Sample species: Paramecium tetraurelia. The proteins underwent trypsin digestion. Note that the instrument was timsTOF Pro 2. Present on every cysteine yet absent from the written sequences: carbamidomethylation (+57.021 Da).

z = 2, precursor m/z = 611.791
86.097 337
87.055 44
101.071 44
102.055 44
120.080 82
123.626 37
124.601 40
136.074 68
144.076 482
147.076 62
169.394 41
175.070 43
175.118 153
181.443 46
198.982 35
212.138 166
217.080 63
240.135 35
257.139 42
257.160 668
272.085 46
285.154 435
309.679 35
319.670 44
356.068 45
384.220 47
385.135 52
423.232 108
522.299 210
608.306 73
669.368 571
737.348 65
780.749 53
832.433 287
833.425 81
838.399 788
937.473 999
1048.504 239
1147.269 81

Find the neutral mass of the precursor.
Neutral mass = 2 × (m/z − 1.00728) = 1221.567 Da.

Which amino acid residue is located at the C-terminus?
Arginine (R)

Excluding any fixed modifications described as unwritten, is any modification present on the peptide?
No reportable modification.

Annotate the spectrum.
175.12 -> y1+, 423.23 -> y3+, 522.30 -> y4+, 669.37 -> y5+, 832.43 -> y6+, 1048.50 -> y8+, 175.07 -> b2+, 272.09 -> b3-H2O+, 147.08 -> a2+, 120.08 -> imm F, 136.07 -> imm Y

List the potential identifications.
SSDTYFVFTR (99%)

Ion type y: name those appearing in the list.
y1, y3, y4, y5, y6 and y8.